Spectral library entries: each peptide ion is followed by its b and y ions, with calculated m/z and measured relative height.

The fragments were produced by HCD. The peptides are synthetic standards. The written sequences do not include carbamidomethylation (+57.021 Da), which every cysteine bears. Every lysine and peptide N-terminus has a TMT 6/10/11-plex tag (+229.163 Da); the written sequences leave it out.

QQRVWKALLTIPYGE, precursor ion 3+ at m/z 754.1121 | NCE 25
465.20 | 100 (y4)
842.03 | 67 (b10^2+)
898.57 | 67 (b11^2+)

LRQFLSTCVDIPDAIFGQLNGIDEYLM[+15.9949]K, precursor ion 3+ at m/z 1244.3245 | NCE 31
343.25 | 2 (b1)
376.28 | 14 (y1)
523.31 | 9 (y2)
618.34 | 5 (b8^2+)
636.40 | 11 (y3)
667.88 | 4 (b9^2+)
725.39 | 100 (b10^2+)
781.93 | 44 (b11^2+)
799.46 | 11 (y4)
830.46 | 4 (b12^2+)
886.96 | 4 (y13^2+)
887.57 | 4 (b5)
887.97 | 42 (b13^2+)
923.49 | 39 (b14^2+)
928.50 | 12 (y5)
974.60 | 2 (b6)
980.03 | 32 (b15^2+)
1043.53 | 26 (y6)
1053.57 | 21 (b16^2+)
1075.65 | 2 (b7)
1082.08 | 9 (b17^2+)
1085.06 | 12 (y17^2+)
1146.11 | 26 (b18^2+)
1156.61 | 5 (y7)
1202.65 | 18 (b19^2+)
1213.63 | 19 (y8)
1235.68 | 5 (b8)
1259.67 | 12 (b20^2+)
1288.18 | 7 (b21^2+)
1327.68 | 23 (y9)
1328.66 | 11 (y21^2+)
1334.75 | 4 (b9)
1344.72 | 5 (b22^2+)
1402.24 | 4 (b23^2+)
1440.76 | 7 (y10)
1449.77 | 23 (b10)
1562.86 | 25 (b11)
1625.84 | 7 (y12)
1772.91 | 5 (y13)
1774.94 | 4 (b13)
1959.06 | 2 (b15)

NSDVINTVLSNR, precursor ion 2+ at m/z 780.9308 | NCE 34
175.12 | 36 (y1)
289.16 | 7 (y2)
344.21 | 35 (b1)
376.19 | 12 (y3)
431.25 | 12 (b2)
489.28 | 14 (y4)
546.27 | 100 (b3)
588.35 | 6 (y5)
645.34 | 43 (b4)
689.39 | 8 (y6)
758.42 | 40 (b5)
803.44 | 22 (y7)
872.47 | 22 (b6)
916.52 | 32 (y8)
973.52 | 29 (b7)
1015.59 | 73 (y9)
1072.58 | 20 (b8)
1130.62 | 17 (y10)
1185.67 | 15 (b9)
1217.65 | 24 (y11)
1386.74 | 15 (b11)